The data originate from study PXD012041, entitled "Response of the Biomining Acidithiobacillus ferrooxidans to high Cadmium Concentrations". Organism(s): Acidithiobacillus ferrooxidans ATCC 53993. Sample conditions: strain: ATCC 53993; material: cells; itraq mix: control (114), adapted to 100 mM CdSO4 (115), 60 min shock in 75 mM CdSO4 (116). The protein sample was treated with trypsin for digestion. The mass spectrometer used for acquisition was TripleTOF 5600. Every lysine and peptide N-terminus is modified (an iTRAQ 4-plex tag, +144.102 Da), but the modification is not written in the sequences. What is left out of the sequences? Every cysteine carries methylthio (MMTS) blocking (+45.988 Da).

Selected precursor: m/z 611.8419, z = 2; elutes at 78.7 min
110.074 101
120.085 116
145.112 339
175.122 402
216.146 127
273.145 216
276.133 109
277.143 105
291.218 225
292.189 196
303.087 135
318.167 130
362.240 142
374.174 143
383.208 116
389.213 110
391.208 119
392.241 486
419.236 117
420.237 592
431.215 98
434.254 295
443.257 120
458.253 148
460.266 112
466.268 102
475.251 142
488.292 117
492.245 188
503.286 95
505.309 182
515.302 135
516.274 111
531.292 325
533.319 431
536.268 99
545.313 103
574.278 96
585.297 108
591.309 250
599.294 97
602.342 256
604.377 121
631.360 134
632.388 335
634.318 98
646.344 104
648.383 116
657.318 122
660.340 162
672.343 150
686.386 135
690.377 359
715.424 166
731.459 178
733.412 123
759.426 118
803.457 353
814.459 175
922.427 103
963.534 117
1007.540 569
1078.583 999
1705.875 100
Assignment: AGFLVVTTDR (about even) / AGFIVVTTDR (less likely)
Leucine and isoleucine cannot be told apart here.
Precursor neutral mass: 1221.669 Da
Peak identities for the first candidate:
y1: 175.122
b1: 216.146
a3: 392.241
b3: 420.237
y4: 492.245
b4-H2O: 515.302
b4: 533.319
y5-NH3: 574.278
y5: 591.309
b5: 632.388
y6: 690.377
b6: 731.459
y7: 803.457
y9: 1007.540